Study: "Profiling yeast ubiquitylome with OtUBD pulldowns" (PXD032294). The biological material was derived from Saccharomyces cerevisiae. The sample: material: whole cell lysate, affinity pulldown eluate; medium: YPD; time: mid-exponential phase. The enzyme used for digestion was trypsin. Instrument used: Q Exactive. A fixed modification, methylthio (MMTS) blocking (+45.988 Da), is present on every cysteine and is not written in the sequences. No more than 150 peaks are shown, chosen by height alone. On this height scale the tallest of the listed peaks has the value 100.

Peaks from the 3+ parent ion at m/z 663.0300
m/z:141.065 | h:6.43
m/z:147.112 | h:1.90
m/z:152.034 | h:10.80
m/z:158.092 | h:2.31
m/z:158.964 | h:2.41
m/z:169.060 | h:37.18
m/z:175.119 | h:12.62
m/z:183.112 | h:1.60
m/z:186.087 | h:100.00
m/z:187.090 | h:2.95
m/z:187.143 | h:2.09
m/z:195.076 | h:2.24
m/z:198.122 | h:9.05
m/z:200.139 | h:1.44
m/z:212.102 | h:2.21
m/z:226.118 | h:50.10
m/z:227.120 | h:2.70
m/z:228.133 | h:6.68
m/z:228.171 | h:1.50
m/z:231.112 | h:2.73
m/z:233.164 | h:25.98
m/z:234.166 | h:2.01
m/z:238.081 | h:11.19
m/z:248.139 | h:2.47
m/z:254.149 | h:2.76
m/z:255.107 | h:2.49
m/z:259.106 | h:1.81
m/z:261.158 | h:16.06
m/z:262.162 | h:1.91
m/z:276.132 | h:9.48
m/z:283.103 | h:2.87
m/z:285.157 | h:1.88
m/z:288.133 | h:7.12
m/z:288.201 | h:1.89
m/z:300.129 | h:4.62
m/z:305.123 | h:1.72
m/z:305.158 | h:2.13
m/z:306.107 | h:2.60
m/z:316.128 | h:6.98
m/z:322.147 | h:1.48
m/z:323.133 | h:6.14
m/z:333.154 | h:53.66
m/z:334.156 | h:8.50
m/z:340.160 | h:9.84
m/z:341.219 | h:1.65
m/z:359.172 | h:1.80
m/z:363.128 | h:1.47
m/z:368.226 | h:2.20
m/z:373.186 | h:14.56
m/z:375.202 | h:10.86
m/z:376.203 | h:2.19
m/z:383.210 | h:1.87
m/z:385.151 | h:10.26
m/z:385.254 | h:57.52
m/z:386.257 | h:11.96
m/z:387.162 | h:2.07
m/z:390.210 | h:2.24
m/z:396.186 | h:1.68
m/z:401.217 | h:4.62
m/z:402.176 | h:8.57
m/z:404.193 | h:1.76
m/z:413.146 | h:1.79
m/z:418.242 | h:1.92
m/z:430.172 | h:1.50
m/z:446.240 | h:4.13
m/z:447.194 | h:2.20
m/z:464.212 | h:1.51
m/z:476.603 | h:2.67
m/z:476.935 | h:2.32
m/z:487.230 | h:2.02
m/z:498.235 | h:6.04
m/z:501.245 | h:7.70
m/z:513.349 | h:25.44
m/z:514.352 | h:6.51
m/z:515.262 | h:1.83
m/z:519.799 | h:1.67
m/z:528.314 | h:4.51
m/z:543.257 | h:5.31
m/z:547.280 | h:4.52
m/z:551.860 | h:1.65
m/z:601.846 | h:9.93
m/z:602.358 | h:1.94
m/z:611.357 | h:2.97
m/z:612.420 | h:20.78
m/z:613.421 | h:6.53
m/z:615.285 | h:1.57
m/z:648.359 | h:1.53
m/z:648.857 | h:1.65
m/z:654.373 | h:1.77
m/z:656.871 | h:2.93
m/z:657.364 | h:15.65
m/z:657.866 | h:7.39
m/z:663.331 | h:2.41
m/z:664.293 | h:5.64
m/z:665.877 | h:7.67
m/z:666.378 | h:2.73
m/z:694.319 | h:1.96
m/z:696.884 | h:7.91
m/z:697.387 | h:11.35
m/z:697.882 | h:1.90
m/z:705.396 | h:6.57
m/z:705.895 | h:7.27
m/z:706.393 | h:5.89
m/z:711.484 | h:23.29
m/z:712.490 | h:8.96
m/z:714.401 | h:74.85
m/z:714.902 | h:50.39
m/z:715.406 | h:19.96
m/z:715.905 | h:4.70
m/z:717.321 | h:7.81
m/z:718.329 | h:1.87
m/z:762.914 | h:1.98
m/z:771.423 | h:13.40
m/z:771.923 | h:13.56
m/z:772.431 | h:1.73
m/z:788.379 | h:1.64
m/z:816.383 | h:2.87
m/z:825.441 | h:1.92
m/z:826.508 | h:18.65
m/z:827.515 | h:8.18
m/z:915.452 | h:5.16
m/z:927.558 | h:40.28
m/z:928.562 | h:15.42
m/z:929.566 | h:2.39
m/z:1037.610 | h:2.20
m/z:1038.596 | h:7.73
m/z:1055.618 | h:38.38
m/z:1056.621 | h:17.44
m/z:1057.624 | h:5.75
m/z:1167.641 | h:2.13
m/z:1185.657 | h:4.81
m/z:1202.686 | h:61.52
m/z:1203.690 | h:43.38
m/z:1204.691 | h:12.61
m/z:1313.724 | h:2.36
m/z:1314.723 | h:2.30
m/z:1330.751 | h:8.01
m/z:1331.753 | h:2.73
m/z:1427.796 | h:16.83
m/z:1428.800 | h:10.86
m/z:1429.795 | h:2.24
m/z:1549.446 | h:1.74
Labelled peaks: {"158.092": "a2", "169.060": "b2-NH3", "175.119": "y1", "186.087": "b2", "187.090": "b2+i", "198.122": "int PQ-CO", "200.139": "int LN-CO", "212.102": "int NP", "226.118": "int PQ", "227.120": "int PQ+i", "228.133": "int LN", "228.171": "int VK", "233.164": "int FL-CO", "234.166": "int FL-CO+i", "248.139": "int QF-CO", "261.158": "int FL", "262.162": "int FL+i", "276.132": "int QF", "288.201": "y2", "305.158": "a3", "316.128": "b3-NH3", "333.154": "b3", "334.156": "b3+i", "340.160": "int NPQ", "368.226": "y3-NH3", "373.186": "int PQF", "375.202": "int FLN", "376.203": "int FLN+i", "385.254": "y3", "386.257": "y3+i", "404.193": "int QFQ", "418.242": "a4", "446.240": "b4", "487.230": "int NPQF", "501.245": "int PQFQ", "513.349": "y4", "514.352": "y4+i", "519.799": "y9-NH3²⁺", "528.314": "y9²⁺", "543.257": "b5-NH3", "601.846": "y10²⁺", "612.420": "y5", "613.421": "y5+i", "656.871": "y11-H2O²⁺", "665.877": "y11²⁺", "666.378": "y11²⁺+i", "705.396": "y12-H2O²⁺", "705.895": "y12-NH3²⁺", "706.393": "y12-NH3²⁺+i", "711.484": "y6", "712.490": "y6+i", "714.401": "y12²⁺", "714.902": "y12²⁺+i", "715.406": "y12²⁺+2i", "715.905": "y12²⁺+3i", "717.321": "int PQFQTD", "718.329": "int PQFQTD+i", "762.914": "y13-NH3²⁺", "771.423": "y13²⁺", "771.923": "y13²⁺+i", "772.431": "y13²⁺+2i", "826.508": "y7", "827.515": "y7+i", "927.558": "y8", "928.562": "y8+i", "929.566": "y8+2i", "1037.610": "y9-H2O", "1038.596": "y9-NH3", "1055.618": "y9", "1056.621": "y9+i", "1057.624": "y9+2i", "1185.657": "y10-NH3", "1202.686": "y10", "1203.690": "y10+i", "1204.691": "y10+2i", "1313.724": "y11-NH3", "1314.723": "y11-NH3+i", "1330.751": "y11", "1331.753": "y11+i", "1427.796": "y12", "1428.800": "y12+i", "1429.795": "y12+2i"}
Suggested sequence: GQFLNPQFQTDVVKPLR [high]
PTMs: none | Calculated mass: 1986.0687 Da | Share of listed intensity explained: 84% | Bonds covered: 15 of 16 | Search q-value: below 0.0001 | Protein match: Translation initiation factor RLI1 (RLI1, Q03195) | Protein positions: 440-456 | Neutral mass: 1986.068 Da | Residues the ladder does not order: G1-Q2